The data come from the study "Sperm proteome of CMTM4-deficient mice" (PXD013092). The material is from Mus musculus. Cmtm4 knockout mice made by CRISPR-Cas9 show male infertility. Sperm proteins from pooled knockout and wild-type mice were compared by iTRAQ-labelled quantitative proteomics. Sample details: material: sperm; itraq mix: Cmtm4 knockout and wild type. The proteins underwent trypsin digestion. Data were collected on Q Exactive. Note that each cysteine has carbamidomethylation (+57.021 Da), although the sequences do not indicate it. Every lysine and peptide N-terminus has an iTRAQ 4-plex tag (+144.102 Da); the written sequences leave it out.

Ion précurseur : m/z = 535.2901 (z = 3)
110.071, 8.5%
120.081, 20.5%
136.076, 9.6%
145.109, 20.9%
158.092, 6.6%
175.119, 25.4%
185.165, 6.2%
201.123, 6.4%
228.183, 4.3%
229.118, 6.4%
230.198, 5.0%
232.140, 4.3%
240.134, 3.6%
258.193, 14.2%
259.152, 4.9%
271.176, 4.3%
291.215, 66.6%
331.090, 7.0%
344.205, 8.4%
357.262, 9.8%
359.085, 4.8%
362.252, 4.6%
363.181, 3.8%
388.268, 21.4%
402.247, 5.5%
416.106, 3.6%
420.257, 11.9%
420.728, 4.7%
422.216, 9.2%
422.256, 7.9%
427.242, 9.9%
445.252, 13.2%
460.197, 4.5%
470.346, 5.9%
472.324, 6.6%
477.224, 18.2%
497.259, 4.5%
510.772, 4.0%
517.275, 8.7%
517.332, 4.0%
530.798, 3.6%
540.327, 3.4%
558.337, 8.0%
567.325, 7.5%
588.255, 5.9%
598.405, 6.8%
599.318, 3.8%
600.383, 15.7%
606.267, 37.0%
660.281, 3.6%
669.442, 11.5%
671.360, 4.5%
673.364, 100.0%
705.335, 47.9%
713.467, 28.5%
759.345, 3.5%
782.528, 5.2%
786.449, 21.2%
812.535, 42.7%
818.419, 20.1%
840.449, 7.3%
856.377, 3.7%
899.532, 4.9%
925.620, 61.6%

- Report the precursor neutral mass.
  (m/z − 1.00728) × 3 = 1602.848 Da.

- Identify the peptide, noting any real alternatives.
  {"AGATLDILVENMGR": "99%"}

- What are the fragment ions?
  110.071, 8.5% ?
120.081, 20.5% ?
136.076, 9.6% ?
145.109, 20.9% intact tag
158.092, 6.6% y1-NH3
175.119, 25.4% y1
185.165, 6.2% ?
201.123, 6.4% ?
228.183, 4.3% ?
229.118, 6.4% ?
230.198, 5.0% ?
232.140, 4.3% y2
240.134, 3.6% ?
258.193, 14.2% ?
259.152, 4.9% ?
271.176, 4.3% ?
291.215, 66.6% ?
331.090, 7.0% ?
344.205, 8.4% b3
357.262, 9.8% ?
359.085, 4.8% ?
362.252, 4.6% ?
363.181, 3.8% y3
388.268, 21.4% ?
402.247, 5.5% ?
416.106, 3.6% ?
420.257, 11.9% ?
420.728, 4.7% ?
422.216, 9.2% ?
422.256, 7.9% ?
427.242, 9.9% b4-H2O
445.252, 13.2% b4
460.197, 4.5% y4-NH3
470.346, 5.9% ?
472.324, 6.6% ?
477.224, 18.2% y4
497.259, 4.5% ?
510.772, 4.0% ?
517.275, 8.7% ?
517.332, 4.0% ?
530.798, 3.6% ?
540.327, 3.4% b5-H2O
558.337, 8.0% b5
567.325, 7.5% ?
588.255, 5.9% y5-H2O
598.405, 6.8% ?
599.318, 3.8% ?
600.383, 15.7% ?
606.267, 37.0% y5
660.281, 3.6% ?
669.442, 11.5% ?
671.360, 4.5% ?
673.364, 100.0% b6
705.335, 47.9% y6
713.467, 28.5% ?
759.345, 3.5% ?
782.528, 5.2% ?
786.449, 21.2% b7
812.535, 42.7% ?
818.419, 20.1% y7
840.449, 7.3% ?
856.377, 3.7% ?
899.532, 4.9% b8
925.620, 61.6% ?

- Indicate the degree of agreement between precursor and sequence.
  Against the calculated m/z of 535.2913, the error is -2.3 ppm.

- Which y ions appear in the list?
  y1, y2, y3, y4, y5, y6 and y7.

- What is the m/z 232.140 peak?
  The ion y2 accounts for m/z 232.140: the last 2 residues (GR), charge 1+.